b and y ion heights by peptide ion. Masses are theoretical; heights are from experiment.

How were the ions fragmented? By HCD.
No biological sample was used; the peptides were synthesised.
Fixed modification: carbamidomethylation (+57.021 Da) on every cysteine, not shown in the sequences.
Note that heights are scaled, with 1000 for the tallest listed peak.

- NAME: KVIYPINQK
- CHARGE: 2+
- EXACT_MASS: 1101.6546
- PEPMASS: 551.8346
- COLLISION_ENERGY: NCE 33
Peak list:
147.113 49 "y(1)"
228.171 106 "b(2)"
275.171 46 "y(2)"
300.179 18 "y(5)²⁺"
301.189 5 "b(5)²⁺"
341.255 96 "b(3)"
381.711 7 "y(6)²⁺"
389.214 290 "y(3)"
502.298 41 "y(4)"
504.318 105 "b(4)"
599.351 1000 "y(5)"
601.371 26 "b(5)"
714.455 40 "b(6)"
762.414 418 "y(6)"
828.498 21 "b(7)"
875.499 379 "y(7)"
956.556 12 "b(8)"
974.567 142 "y(8)"

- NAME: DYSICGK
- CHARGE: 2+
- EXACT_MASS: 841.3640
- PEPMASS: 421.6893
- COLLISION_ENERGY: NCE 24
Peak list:
147.113 16 "y(1)"
204.134 67 "y(2)"
279.098 168 "b(2)"
282.644 12 "y(5)²⁺"
364.165 220 "y(3)"
366.130 28 "b(3)"
477.249 137 "y(4)"
564.281 1000 "y(5)"
727.344 13 "y(6)"

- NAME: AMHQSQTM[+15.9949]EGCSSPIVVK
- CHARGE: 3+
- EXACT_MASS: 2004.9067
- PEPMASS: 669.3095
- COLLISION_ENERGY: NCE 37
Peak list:
147.113 1000 "y(1)"
246.181 592 "y(2)"
340.144 518 "b(3)"
345.250 397 "y(3)"
468.202 233 "b(4)"
555.234 119 "b(5)"
555.386 789 "y(5)"
642.419 147 "y(6)"
683.293 221 "b(6)"
729.451 549 "y(7)"
784.341 169 "b(7)"
946.503 537 "y(9)"
1075.545 203 "y(10)"

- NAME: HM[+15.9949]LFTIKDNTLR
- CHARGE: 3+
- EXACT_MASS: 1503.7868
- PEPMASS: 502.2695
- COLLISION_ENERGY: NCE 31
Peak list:
175.119 134 "y(1)"
273.131 14 "b(4)²⁺"
285.102 151 "b(2)"
288.203 53 "y(2)"
323.655 32 "b(5)²⁺"
373.711 266 "y(6)²⁺"
389.251 60 "y(3)"
398.186 102 "b(3)"
430.253 69 "y(7)²⁺"
480.777 61 "y(8)²⁺"
503.294 352 "y(4)"
545.254 133 "b(4)"
554.311 119 "y(9)²⁺"
610.854 147 "y(10)²⁺"
618.321 1000 "y(5)"
646.302 163 "b(5)"
684.371 113 "y(11)²⁺"
746.416 638 "y(6)"
759.386 64 "b(6)"
859.500 120 "y(7)"
960.547 96 "y(8)"
1107.616 38 "y(9)"

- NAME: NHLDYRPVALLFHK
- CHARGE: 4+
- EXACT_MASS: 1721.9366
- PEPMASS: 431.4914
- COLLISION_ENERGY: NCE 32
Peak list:
147.113 186 "y(1)"
216.124 62 "y(3)²⁺"
252.109 823 "b(2)"
272.666 88 "y(4)²⁺"
284.172 617 "y(2)"
329.208 56 "y(5)²⁺"
365.193 186 "b(3)"
400.196 251 "b(6)²⁺"
415.249 86 "y(10)³⁺"
431.240 875 "y(3)"
448.722 141 "b(7)²⁺"
480.220 403 "b(4)"
498.257 609 "b(8)²⁺"
533.775 1000 "b(9)²⁺"
544.324 578 "y(4)"
590.317 243 "b(10)²⁺"
622.369 46 "y(10)²⁺"
657.408 175 "y(5)"
679.883 52 "y(11)²⁺"
728.445 96 "y(6)"
995.506 35 "b(8)"
1066.543 173 "b(9)"

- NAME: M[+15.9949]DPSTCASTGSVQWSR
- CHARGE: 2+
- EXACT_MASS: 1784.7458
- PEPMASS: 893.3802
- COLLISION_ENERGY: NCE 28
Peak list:
175.119 87 "y(1)"
262.151 137 "y(2)"
263.070 208 "b(2)"
360.122 70 "b(3)"
447.154 26 "b(4)"
448.230 186 "y(3)"
548.202 43 "b(5)"
576.289 177 "y(4)"
619.783 17 "y(11)²⁺"
675.357 70 "y(5)"
708.233 24 "b(6)"
762.349 1000 "y(14)²⁺"
779.270 87 "b(7)"
819.411 329 "y(7)"
866.302 19 "b(8)"
920.458 291 "y(8)"
1007.490 549 "y(9)"
1078.528 375 "y(10)"
1238.558 398 "y(11)"
1339.606 238 "y(12)"
1426.638 121 "y(13)"
1523.691 196 "y(14)"

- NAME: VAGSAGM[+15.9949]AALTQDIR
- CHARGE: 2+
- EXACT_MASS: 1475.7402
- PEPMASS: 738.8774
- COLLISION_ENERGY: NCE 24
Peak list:
171.113 194 "b(2)"
175.119 211 "y(1)"
228.134 111 "b(3)"
288.203 663 "y(2)"
315.166 209 "b(4)"
386.203 264 "b(5)"
403.230 245 "y(3)"
443.225 74 "b(6)"
517.769 64 "y(9)²⁺"
531.289 336 "y(4)"
546.279 85 "y(10)²⁺"
581.798 123 "y(11)²⁺"
590.260 202 "b(7)"
625.314 156 "y(12)²⁺"
632.336 1000 "y(5)"
653.825 855 "y(13)²⁺"
661.297 252 "b(8)"
689.343 456 "y(14)²⁺"
732.334 252 "b(9)"
745.420 818 "y(6)"
816.457 851 "y(7)"
845.419 291 "b(10)"
887.495 771 "y(8)"
946.466 78 "b(11)"
1034.530 261 "y(9)"
1074.525 47 "b(12)"
1091.551 990 "y(10)"
1162.589 359 "y(11)"
1189.552 198 "b(13)"
1249.620 67 "y(12)"
1302.636 68 "b(14)"
1306.642 186 "y(13)"
1377.679 19 "y(14)"